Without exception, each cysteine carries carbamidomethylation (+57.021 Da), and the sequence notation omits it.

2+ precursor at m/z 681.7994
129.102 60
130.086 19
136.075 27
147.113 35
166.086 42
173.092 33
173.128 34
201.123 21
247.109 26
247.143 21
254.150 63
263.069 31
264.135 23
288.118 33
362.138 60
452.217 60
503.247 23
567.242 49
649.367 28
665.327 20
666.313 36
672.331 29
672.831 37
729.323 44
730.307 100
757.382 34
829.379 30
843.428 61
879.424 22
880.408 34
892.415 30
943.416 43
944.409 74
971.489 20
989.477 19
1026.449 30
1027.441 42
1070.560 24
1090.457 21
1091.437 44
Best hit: STVMDVYN[+0.9840]SM[+15.9949]AK
Confidence: 98%
Mods: deamidation on N8 and oxidation on M10 | Molecular formula: C56H91N13O22S2 | Cleavages seen: 6 of 11 | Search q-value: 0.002
Fragment ions: y1-H2O at 129.102 | y1-NH3 at 130.086 | imm(Y) at 136.075 | y1 at 147.113 | y2-NH3 at 201.123 | y4 at 452.217 | y5-CH4SO at 503.247 | y5 at 567.242 | y6-CH4SO at 666.313 | y6 at 730.307 | y7 at 829.379 | y8-CH4SO at 880.408 | y8 at 944.409

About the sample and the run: Cleaved with trypsin. The peptide ions were fragmented by HCD.